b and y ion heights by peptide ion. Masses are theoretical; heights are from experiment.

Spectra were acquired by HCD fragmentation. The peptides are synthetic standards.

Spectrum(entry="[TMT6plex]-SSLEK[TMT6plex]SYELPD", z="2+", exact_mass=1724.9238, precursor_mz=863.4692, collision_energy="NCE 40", moz=[231.0975,317.2022,344.1816,404.2343,502.3130,517.3184,545.8290,627.3607,646.3609,691.8820,748.4241,1003.6188,1080.5775,1090.6509,1209.6200,1253.7142,1382.7567], i=[84,25,3,28,19,18,35,46,41,100,7,4,3,7,2,3,4], ann=["y2","b1","y3","b2","b5++","b3","b6++","b7++","b4","b8++","b9++","b5","y7","b6","y8","b7","b8"])

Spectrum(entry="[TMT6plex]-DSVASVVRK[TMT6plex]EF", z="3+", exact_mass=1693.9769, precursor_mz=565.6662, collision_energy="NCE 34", moz=[166.0863,345.1971,432.2292,454.2818,522.3060,531.2976,547.3320,582.8505,602.3347,632.3848,652.3867,675.9008,689.3668,788.4351,887.5035], i=[11,56,22,6,28,44,17,22,50,17,56,100,83,28,11], ann=["y1","b1","b2","y5++","b8++","b3","y7++","y8++","b4","y9++","y3","y10++","b5","b6","b7"])

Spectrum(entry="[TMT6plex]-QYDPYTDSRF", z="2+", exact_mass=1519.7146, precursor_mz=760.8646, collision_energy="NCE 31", moz=[166.0863,322.1874,358.2288,409.2194,521.2921,524.2463,636.3190,678.3251,733.3718,885.4101,896.4351,997.4828,1000.4371,1112.5098,1163.5004,1199.5417], i=[1,2,12,55,7,1,98,7,3,100,7,4,3,37,8,2], ann=["y1","y2","b1","y3","b2","y4","b3","b9++","b4","y7","b5","b6","y8","b7","y9","b8"])

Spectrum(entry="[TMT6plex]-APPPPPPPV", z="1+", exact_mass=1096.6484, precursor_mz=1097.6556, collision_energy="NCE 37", moz=[215.1390,301.2073,312.1918,398.2601,409.2445,495.3128,506.2973,592.3656,603.3501,700.4028,797.4556], i=[29,15,89,19,100,4,67,1,32,6,2], ann=["y2","b1","y3","b2","y4","b3","y5","b4","y6","y7","y8"])

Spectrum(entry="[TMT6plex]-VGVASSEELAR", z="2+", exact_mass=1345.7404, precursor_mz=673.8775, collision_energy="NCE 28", moz=[175.1190,246.1561,329.2386,359.2401,386.2601,485.3285,488.2827,556.3656,643.3976,704.3574,730.4297,791.3893,859.4723,862.4265,961.4949,988.5148,1018.5164,1101.5989,1172.6360], i=[77,6,100,55,22,31,26,21,8,3,4,8,17,17,6,26,38,9,11], ann=["y1","y2","b1","y3","b2","b3","y4","b4","b5","y6","b6","y7","b7","y8","y9","b8","y10","b9","b10"])

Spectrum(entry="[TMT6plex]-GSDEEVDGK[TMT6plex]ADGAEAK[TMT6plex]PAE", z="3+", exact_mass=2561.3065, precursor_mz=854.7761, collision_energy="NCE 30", moz=[316.1503,489.2506,673.4082,688.3589,723.8774,744.4453,781.3909,801.4486,809.9017,845.4202,846.4042,858.9620,908.4963,909.9415,961.4312,973.0176,1001.5465,1037.5388], i=[10,18,10,15,9,10,99,100,7,10,13,7,8,20,46,9,32,16], ann=["y3","b3","y4","b9++","b10++","y5","b11++","y12++","b12++","b13++","b6","y13++","y14++","b14++","b7","y15++","y8","y16++"])

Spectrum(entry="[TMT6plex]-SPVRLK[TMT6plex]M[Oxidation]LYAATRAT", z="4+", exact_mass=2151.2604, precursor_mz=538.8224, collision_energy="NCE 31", moz=[120.0655,191.1026,317.2022,335.2159,429.6055,448.2514,467.3002,513.3234,519.2885,521.6546,545.3336,569.0127,590.3256,602.6953,612.6957,753.3890,866.4730], i=[41,17,24,34,21,17,24,59,69,45,34,59,100,21,21,48,14], ann=["y1","y2","b1","b4++","b7+++","y4","b8+++","b3","y5","b9+++","b10+++","b11+++","y6","b12+++","y14+++","y7","y8"])

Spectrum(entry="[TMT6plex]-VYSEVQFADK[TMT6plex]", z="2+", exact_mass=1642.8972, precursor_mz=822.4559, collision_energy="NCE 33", moz=[329.2386,376.2757,491.3027,492.3019,562.3398,579.3340,708.3766,709.4082,807.4450,837.4668,935.5035,936.5352,1065.5778,1082.5720,1152.6099,1153.6091,1268.6360,1315.6731], i=[53,100,17,27,20,10,30,30,27,20,27,23,3,7,17,20,27,23], ann=["b1","y1","y2","b2","y3","b3","b4","y4","b5","y5","b6","y6","y7","b7","y8","b8","b9","y9"])

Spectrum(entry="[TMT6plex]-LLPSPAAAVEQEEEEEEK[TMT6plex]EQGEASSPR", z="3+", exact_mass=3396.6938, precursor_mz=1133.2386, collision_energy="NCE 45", moz=[175.1190,272.1717,343.2543,359.2037,446.2358,456.3383,517.2729,553.3911,640.4232,646.3155,659.3516,703.3369,723.8729,808.5130,831.3955,879.5501,950.5872,960.4381,1049.6556,1178.6982,1317.6960,1446.7386,1575.7812], i=[8,9,100,4,4,45,14,2,19,2,2,7,1,8,9,7,6,5,1,1,3,2,1], ann=["y1","y2","b1","y3","y4","b2","y5","b3","b4","y6","y10++","y7","y11++","b6","y8","b7","b8","y9","b9","b10","y10","y11","y12"])